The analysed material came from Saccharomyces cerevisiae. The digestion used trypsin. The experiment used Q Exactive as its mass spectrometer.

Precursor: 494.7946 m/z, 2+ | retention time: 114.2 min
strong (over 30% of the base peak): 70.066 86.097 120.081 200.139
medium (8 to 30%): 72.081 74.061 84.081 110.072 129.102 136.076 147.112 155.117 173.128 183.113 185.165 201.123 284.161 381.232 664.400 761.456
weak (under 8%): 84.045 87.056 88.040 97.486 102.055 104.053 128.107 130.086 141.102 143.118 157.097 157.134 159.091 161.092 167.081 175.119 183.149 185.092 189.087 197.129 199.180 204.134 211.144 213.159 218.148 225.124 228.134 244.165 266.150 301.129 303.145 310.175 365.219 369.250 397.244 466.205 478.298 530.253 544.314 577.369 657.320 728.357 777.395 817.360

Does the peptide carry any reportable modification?
None to report.

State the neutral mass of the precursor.
987.575 Da, calculated as (m/z − 1.00728) × 2.

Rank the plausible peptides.
NLPSVLFAK, 99%

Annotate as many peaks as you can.
86.10 is imm. L/I | 200.14 is a2 | 70.07 is imm. P | 120.08 is imm. F | 72.08 is imm. V | 761.46 is y7 | 185.17 is int VL-CO | 129.10 is y1-H2O | 381.23 is y7 2+ | 84.08 is imm. K-NH3 | 147.11 is y1 | 664.40 is y6 | 284.16 is int PSV | 201.12 is y2-NH3 | 365.22 is y3 | 213.16 is int VL | 577.37 is y5 | 266.15 is int PSV-H2O | 228.13 is b2 | 130.09 is y1-NH3 | 185.09 is int PS | 397.24 is int LPSV | 478.30 is y4 | 167.08 is int PS-H2O | 211.14 is int LP | 157.10 is int PS-CO | 218.15 is y2 | 87.06 is a1 | 183.15 is int LP-CO | 544.31 is int PSVLF

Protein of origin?
Inhibitory regulator protein IRA2 (IRA2, P19158), residues 712 to 720.

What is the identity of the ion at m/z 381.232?
The ion y7 2+ accounts for m/z 381.232: the last 7 residues (PSVLFAK), charge 2+.

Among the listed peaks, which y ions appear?
y1, y2, y3, y4, y5, y6 and y7.

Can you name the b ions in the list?
b2.